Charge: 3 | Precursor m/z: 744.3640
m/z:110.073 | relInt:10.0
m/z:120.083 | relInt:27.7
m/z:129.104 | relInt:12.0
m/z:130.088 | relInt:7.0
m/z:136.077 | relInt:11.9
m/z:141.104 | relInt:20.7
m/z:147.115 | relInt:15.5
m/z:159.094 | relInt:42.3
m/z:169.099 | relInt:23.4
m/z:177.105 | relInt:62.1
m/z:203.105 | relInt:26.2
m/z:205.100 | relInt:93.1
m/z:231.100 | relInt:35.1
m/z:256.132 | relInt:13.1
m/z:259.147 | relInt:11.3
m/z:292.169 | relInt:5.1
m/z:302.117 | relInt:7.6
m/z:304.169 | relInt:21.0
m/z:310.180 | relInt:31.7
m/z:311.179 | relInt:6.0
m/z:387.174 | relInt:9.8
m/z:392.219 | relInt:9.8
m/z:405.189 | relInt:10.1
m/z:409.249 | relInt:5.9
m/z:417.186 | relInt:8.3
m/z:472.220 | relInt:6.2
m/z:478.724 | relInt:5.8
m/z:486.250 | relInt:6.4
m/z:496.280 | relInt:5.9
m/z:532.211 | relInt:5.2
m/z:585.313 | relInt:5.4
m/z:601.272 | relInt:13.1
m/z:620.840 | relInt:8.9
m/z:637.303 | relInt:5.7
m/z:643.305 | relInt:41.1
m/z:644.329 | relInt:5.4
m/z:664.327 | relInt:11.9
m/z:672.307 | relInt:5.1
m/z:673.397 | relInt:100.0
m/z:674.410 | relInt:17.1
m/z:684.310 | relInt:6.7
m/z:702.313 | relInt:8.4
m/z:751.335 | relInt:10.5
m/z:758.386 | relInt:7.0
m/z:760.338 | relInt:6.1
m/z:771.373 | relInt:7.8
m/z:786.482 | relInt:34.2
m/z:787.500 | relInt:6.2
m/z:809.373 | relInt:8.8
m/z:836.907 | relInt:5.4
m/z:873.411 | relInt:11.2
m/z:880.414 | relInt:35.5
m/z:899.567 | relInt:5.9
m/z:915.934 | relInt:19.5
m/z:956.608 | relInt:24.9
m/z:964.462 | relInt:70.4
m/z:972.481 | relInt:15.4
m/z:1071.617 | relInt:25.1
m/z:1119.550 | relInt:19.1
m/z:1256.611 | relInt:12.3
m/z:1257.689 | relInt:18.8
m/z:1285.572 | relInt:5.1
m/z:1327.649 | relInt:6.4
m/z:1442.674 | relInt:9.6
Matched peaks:
110.073,H immonium
120.083,F immonium
129.104,y1-H2O
130.088,y1-NH3
136.077,Y immonium
141.104,internal PA-CO
147.115,y1
169.099,internal PA
177.105,a2
205.100,b2
256.132,internal PAS
292.169,y2-H2O
304.169,b3
310.180,y2
387.174,internal PASM
392.219,y3-NH3
409.249,y3
417.186,internal MVDA
496.280,y4
601.272,internal PASMVD
643.305,y17 3+
664.327,y11 2+
758.386,y6
771.373,y13 2+
873.411,y7
880.414,y15 2+
915.934,y16 2+
964.462,y17 2+
972.481,y8
1119.550,y9
1256.611,y10
1327.649,y11
1442.674,y12
Leading candidate: GFVPASMVDAHFVDDFSVYK [very strong]
Modified residues: none; Molecular formula: C104H147N23O30S; Theoretical neutral mass: 2230.0405 Da; Error: +13.3 ppm; Matched intensity: 59%

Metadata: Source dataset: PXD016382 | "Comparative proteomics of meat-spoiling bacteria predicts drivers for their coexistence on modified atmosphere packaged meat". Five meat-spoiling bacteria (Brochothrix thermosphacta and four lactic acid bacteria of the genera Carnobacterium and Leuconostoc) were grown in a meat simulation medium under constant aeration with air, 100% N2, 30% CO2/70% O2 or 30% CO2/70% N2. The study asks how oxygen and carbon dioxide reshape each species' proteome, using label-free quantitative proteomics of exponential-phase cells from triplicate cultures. The sample: material: bacterial cells; medium: meat simulation medium; time: exponential growth phase. Enzymatic digestion was performed using trypsin. Spectra were recorded on Q Exactive HF-X using HCD fragmentation.